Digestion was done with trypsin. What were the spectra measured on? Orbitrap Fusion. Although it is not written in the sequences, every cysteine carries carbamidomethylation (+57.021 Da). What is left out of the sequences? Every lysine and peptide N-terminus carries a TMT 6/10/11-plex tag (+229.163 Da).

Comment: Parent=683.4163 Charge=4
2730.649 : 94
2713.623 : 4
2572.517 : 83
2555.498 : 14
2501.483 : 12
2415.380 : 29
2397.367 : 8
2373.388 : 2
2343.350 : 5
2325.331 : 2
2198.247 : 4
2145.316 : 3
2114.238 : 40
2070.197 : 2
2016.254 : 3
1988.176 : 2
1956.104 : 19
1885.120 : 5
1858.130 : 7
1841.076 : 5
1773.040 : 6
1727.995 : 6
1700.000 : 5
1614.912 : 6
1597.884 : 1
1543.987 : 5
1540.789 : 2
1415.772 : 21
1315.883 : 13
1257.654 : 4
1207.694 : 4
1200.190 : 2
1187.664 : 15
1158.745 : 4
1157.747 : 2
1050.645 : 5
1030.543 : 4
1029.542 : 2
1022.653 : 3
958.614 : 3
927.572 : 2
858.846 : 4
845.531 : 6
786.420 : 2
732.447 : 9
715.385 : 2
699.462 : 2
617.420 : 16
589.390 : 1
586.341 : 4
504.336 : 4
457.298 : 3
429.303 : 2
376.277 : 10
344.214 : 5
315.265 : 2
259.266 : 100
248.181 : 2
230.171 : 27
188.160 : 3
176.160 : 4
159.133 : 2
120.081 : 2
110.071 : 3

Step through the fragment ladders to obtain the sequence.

Given a precursor m/z of 683.4163 and a charge of 4+, the neutral mass equals 2729.636 Da.

y series, C-terminal residue first, counted from water plus a proton (19.018):
y1 376.277: +357.259 = K(+229.16)
y2 504.336: +128.059 = Q
y3 617.420: +113.084 = L/I
y4 732.447: +115.027 = D
y5 845.531: +113.084 = L/I
y6 958.614: +113.083 = L/I
y7 1315.883: +357.269 = K(+229.16)
y9 1543.987: +228.104 = possibly D + L/I, or E + V, or M + P, or N + N (order not shown)
y(n) 2145.316: +601.329 = unidentified residues
Taking the last y ion from MH+ leaves 585.33 = unidentified residues

For the b series, read from the N-terminus and start from a proton (1.007):
b1 344.214: +343.207 = N with the terminal +229.16
b2 457.298: +113.084 = L/I
b3 586.341: +129.043 = E
b4 715.385: +129.044 = E
b6 1187.664: +472.279 = possibly D + K(+229.16) (order not shown)
b8 1415.772: +228.108 = possibly D + L/I, or E + V, or M + P (order not shown)
b9 1773.040: +357.268 = K(+229.16)
b(n) 2114.238: +341.198 = unidentified residues
Spacing between the final b ion and MH+ minus water: 598.39 = unidentified residues

What the steps support is NLEE{472.279}{228.108}KLLDLQK; they leave the rest open. Read L as L or I.

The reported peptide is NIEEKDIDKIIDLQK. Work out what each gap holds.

472.279 Da is K[TMT6plex]D, whose residues add up to 472.285.
228.108 Da is ID, whose residues add up to 228.111.
Whole peptide: calculated 2729.635 Da, measured 2729.636.

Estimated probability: 0.99
Interpreted peaks:
2730.649	precursor
2114.238	b(12)
230.171	whole tag
1415.772	b(8)
617.420	y(3)
1187.664	b(6)
1315.883	y(7)
376.277	y(1)
732.447	y(4)
845.531	y(5)
1773.040	b(9)
344.214	b(1)
1543.987	y(9)
504.336	y(2)
586.341	b(3)
958.614	y(6)
2145.316	y(12)
457.298	b(2)
429.303	a(2)
715.385	b(4)
699.462	int IDKI